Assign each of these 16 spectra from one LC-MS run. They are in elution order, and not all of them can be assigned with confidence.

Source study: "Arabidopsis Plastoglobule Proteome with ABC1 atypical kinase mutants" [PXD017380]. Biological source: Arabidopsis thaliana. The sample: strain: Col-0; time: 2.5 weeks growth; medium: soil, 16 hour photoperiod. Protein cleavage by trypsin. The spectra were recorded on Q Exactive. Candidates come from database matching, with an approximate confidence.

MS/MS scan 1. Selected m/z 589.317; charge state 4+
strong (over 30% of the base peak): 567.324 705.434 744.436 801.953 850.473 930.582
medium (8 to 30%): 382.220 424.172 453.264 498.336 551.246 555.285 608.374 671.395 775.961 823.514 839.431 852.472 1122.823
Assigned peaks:
850.473,y_17^2+
801.953,y_16^2+
930.582,y_9
744.436,y_15^2+
567.324,y_17^3+
705.434,y_7
671.395,y_13-H2O^2+
608.374,y_6
Peptide: DSPAAAAAPDGATATK[Formyl]PKPPPIGPK - very low or DSPAAAAAPDGAT[Formyl]ATKPKPPPIGPK - very low or DSPAAAAAPDGATAT[Formyl]KPKPPPIGPK - very low
Too few site-determining ions to place the modification firmly.

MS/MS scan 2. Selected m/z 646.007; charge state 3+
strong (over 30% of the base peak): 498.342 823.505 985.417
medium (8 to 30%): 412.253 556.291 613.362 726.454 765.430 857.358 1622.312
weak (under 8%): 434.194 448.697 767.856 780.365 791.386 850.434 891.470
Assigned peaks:
823.505,y_7
498.342,y_4
985.417,b_9
765.430,y_13^2+
857.358,b_8
412.253,y_7^2+
613.362,y_5
726.454,y_6
891.470,y_15^2+
Peptide: GPDHPH[Oxidation]EAQKPLDLPIR - low or GPDHP[Oxidation]HEAQKPLDLPIR - very low
Too few site-determining ions to place the modification firmly.

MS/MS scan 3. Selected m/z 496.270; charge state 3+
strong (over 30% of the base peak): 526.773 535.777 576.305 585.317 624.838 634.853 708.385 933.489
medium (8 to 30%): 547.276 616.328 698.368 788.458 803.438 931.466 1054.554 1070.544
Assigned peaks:
535.777,y_9^2+
634.853,y_11^2+
585.317,y_10^2+
526.773,y_9-H2O^2+
708.385,y_12^2+
576.305,y_10-H2O^2+
547.276,y_5
1070.544,y_9
788.458,y_7
Peptide: AFVVH[Oxidation]ELKDDLGK - low

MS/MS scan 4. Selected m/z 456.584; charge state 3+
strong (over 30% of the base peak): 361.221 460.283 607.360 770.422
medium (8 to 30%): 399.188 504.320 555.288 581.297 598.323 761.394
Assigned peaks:
607.360,y_5
361.221,y_3
770.422,y_6
598.323,b_6
761.394,b_7
399.188,int. PDSV
581.297,b_6-NH3
Peptide: AKPDSVYFVVSR - fairly high
Bond coverage: 3 of 11

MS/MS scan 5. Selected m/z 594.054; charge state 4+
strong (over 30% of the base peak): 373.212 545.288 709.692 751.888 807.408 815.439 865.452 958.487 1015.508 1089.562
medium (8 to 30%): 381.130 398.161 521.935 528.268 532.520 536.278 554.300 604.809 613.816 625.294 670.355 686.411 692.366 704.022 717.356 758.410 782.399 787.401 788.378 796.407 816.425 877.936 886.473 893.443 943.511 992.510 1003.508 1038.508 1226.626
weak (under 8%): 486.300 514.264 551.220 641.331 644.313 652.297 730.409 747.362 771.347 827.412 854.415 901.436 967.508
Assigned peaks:
1089.562,y_9
958.487,y_16^2+
373.212,y_3
751.888,y_12^2+
1015.508,y_17^2+
807.408,y_13-NH3^2+
709.692,y_18^3+
865.452,y_14^2+
545.288,y_9^2+
1226.626,y_10
536.278,y_4
613.816,y_10^2+
692.366,y_6
532.520,y_18^4+
670.355,y_11^2+
717.356,int. PK[Carbamidomethyl]DGVY
625.294,int. PNGEVQ
992.510,y_8
554.300,int. PK[Carbamidomethyl]DGV
604.809,y_10-H2O^2+
644.313,b_6
854.415,b_8-NH3
Peptide: VFPNGEVQYLHPK[Carbamidomethyl]DGVYPEK - medium

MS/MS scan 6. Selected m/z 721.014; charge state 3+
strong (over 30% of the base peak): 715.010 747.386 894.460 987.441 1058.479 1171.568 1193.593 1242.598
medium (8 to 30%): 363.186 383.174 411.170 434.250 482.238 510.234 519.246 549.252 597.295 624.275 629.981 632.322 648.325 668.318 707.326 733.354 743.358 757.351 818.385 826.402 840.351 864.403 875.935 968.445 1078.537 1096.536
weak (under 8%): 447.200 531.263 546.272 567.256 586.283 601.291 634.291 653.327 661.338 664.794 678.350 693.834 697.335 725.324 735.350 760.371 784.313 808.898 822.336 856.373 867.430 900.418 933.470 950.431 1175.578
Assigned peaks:
894.460,y_8
1193.593,y_10
747.386,y_7
715.010,p-H2O^3+
840.351,b_8
968.445,b_9
510.234,b_5
648.325,y_6
411.170,b_4
597.295,y_10^2+
629.981,y_16^3+
875.935,y_15^2+
826.402,y_14^2+
549.252,y_5
1096.536,y_9
624.275,b_6
482.238,a_5
864.403,b_15^2+
363.186,y_3
757.351,b_13^2+
1078.537,y_9-H2O
1175.578,y_10-H2O
725.324,b_7
697.335,y_18^3+
546.272,int. PW[Oxidation]FV
950.431,b_17^2+
822.336,b_8-H2O
661.338,y_11^2+
634.291,b_11^2+
760.371,y_13-H2O^2+
867.430,y_15-NH3^2+
Peptide: ASDHVNTDKPW[Oxidation]FVVDATDK - medium

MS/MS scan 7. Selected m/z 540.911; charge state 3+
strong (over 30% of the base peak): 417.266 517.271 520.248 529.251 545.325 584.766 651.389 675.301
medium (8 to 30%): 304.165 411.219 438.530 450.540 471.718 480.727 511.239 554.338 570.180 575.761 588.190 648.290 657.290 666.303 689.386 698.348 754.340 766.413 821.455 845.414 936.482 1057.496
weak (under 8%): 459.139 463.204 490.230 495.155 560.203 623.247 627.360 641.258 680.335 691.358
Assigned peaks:
529.251,y_8^2+
520.248,y_8-H2O^2+
675.301,y_10^2+
584.766,y_9-H2O^2+
1057.496,y_8
480.727,y_7^2+
471.718,y_7-H2O^2+
304.165,y_2
666.303,y_10-H2O^2+
754.340,int. PDFE[Cation:Al]KL
845.414,y_6
450.540,y_10^3+
698.348,y_5
641.258,int. PDFE[Cation:Al]K
680.335,y_5-H2O
Peptide: DGVYEPDFEKLER + an aluminium ion in place of three protons (+23.958 Da) (site open) - fairly high

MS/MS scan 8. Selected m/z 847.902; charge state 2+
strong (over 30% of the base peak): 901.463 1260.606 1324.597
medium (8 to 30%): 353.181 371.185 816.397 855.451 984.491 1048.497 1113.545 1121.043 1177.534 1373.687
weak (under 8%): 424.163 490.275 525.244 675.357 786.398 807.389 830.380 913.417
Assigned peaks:
901.463,y_9
1324.597,y_12
1260.606,y_12-CH4SO
1177.534,y_11
1048.497,y_10
984.491,y_10-CH4SO
353.181,b_3-H2O
1373.687,y_13-CH4SO
490.275,y_4
786.398,y_8-H2O
675.357,y_7
Peptide: EQIFEM[Oxidation]PT[Formyl]GGAAIMR - low

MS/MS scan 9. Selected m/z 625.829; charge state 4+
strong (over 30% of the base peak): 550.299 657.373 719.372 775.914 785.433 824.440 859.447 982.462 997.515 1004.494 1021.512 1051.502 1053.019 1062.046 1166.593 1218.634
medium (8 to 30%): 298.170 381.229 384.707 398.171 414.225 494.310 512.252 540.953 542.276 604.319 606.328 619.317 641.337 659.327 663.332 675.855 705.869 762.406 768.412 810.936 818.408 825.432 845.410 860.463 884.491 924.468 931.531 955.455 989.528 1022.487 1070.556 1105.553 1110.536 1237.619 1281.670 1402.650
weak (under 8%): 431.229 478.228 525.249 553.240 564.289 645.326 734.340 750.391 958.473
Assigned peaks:
1053.019,y_17-NH3^2+
1218.634,b_9
997.515,y_16^2+
657.373,y_5
1166.593,y_10-H2O
785.433,y_6
1051.502,b_17-NH3^2+
1070.556,y_9
884.491,y_7
768.412,y_6-NH3
705.869,y_12-H2O^2+
955.455,b_7-NH3
1281.670,y_11
381.229,y_3
641.337,y_11^2+
398.171,int. PNGE
384.707,y_6-NH3^2+
494.310,y_4
542.276,int. QYLH
478.228,b_7-NH3^2+
Peptide: ITYQFYRVFPNGEVQYLHPK at M+1 - fairly high
Bond coverage: 8 of 19

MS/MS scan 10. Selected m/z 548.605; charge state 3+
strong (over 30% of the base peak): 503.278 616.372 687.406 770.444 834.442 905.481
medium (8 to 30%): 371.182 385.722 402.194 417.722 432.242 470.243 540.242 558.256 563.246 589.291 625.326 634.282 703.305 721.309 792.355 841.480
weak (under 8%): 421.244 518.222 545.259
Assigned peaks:
687.406,y_7
503.278,y_5
616.372,y_6
834.442,y_8
905.481,y_9
770.444,y_8-CH4SO
841.480,y_9-CH4SO
792.355,b_9-H2O
721.309,b_8-H2O
432.242,y_4
385.722,y_8-CH4SO^2+
558.256,b_7-H2O
417.722,y_8^2+
402.194,b_5
Peptide: SATAASSYAM[Oxidation]ALADVAK - fairly high
Bond coverage: 7 of 16 | Organism: Arabidopsis thaliana

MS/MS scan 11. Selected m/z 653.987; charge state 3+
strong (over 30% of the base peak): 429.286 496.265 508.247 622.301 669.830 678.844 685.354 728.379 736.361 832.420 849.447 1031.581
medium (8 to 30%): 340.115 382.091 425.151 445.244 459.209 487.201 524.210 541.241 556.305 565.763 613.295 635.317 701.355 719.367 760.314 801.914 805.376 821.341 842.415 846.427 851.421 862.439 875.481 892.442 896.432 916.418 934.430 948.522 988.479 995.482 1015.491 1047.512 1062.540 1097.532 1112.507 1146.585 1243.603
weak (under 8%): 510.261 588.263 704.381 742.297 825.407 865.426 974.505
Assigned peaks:
678.844,y_11^2+
728.379,y_12^2+
622.301,y_10^2+
669.830,y_11-H2O^2+
508.247,y_8^2+
565.763,y_9^2+
613.295,y_10-H2O^2+
801.914,y_13^2+
487.201,b_4-H2O
719.367,y_12-H2O^2+
760.314,y_6
916.418,y_7
1243.603,y_10
1112.507,y_9-H2O
1015.491,y_8
742.297,y_6-H2O
510.261,y_4
Peptide: ENNFVILDVRPEAEYK plus an aluminium ion in place of three protons (+23.958 Da), site not determined - fairly high
Organism: Arabidopsis thaliana

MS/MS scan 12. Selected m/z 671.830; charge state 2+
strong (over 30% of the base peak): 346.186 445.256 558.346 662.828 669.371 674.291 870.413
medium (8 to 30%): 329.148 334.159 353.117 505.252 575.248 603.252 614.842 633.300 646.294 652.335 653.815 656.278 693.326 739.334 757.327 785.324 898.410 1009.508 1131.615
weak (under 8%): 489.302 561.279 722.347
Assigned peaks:
662.828,p-H2O^2+
346.186,y_3
870.413,a_7
445.256,y_4
558.346,y_5
334.159,b_2
785.324,b_6
757.327,a_6
898.410,b_7
1009.508,y_9
693.326,y_6-H2O
505.252,y_9^2+
561.279,b_4
Peptide: WFVQAELVNGR with an aluminium ion in place of three protons (+23.958 Da); the site is not settled - fairly high
Organism: Arabidopsis thaliana

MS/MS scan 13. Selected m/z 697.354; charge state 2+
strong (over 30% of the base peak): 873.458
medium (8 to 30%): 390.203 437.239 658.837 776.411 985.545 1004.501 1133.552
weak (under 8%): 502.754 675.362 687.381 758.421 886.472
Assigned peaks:
873.458,y_9
1133.552,y_11
390.203,b_3
1004.501,y_10
437.239,y_9^2+
776.411,y_8
675.362,y_7
502.754,y_10^2+
Peptide: IFEMPTGGAAIMR - fairly high
Bond coverage: 5 of 12

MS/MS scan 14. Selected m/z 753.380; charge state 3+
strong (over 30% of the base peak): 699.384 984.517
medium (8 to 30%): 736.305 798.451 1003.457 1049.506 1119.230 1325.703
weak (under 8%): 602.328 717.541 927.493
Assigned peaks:
699.384,y_6
984.517,y_9
798.451,y_7
927.493,y_8
602.328,y_5
Peptide: SAPGDFGFDPLGLGEVPANLER - low

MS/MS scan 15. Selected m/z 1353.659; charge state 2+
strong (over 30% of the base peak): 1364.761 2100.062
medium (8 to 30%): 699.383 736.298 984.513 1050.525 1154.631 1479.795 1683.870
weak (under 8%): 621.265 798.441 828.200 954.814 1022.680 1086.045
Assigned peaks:
1364.761,y_13
2100.062,y_20
699.383,y_6
1683.870,y_16
1050.525,y_20^2+
984.513,y_9
1479.795,y_14
1154.631,y_11
798.441,y_7
1086.045,y_21^2+
621.265,int. PGDFGF
Peptide: YLDGSAPGDFGFDPLGLGEVPANLER - fairly high
Bond coverage: 9 of 25 | Organism: Arabidopsis thaliana

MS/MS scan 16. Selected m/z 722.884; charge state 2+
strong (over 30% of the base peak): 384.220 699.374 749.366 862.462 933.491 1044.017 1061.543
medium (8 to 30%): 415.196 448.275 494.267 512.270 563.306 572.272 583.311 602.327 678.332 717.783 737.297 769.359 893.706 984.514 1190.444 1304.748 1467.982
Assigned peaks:
933.491,y_9
749.366,y_7
862.462,y_8
384.220,b_3
1061.543,y_10
583.311,b_5
512.270,b_4
678.332,y_6
563.306,y_5
448.275,y_4
494.267,b_4-H2O
Peptide: [Formyl]-LEIQAIADDITSK - fairly high
Bond coverage: 7 of 12 | Organism: Arabidopsis thaliana